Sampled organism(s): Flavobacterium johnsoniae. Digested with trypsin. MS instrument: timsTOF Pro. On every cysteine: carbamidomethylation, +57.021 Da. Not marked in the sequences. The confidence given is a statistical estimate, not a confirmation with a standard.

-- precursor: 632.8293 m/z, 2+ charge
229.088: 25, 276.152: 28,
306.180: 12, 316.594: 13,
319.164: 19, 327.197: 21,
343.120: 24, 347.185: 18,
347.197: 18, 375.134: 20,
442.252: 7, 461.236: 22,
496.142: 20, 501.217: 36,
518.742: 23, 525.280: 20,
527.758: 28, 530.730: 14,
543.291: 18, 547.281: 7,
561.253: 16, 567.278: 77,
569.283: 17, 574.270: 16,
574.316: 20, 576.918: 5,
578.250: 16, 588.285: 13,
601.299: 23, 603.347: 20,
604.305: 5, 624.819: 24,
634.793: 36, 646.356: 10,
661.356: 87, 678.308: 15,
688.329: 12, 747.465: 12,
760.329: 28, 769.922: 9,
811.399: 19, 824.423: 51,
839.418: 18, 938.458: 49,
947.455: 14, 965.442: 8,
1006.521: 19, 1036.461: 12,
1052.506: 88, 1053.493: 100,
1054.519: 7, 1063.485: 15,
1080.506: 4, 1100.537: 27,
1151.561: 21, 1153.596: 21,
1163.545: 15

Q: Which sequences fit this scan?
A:
#1 IVNNYSLNAEK, probability 0.99

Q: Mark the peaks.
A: 276.152 [y2], 327.197 [b3], 347.197 [y3], 461.236 [y4], 567.278 [y10-H2O++], 574.316 [y5], 604.305 [b5], 661.356 [y6], 824.423 [y7], 938.458 [y8], 1052.506 [y9], 1100.537 [b10-H2O], 1151.561 [y10]

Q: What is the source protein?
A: Ankyrin repeat-containing protein (SAMN05444388_10890, A0A1M5RBX3), residues 153 to 163.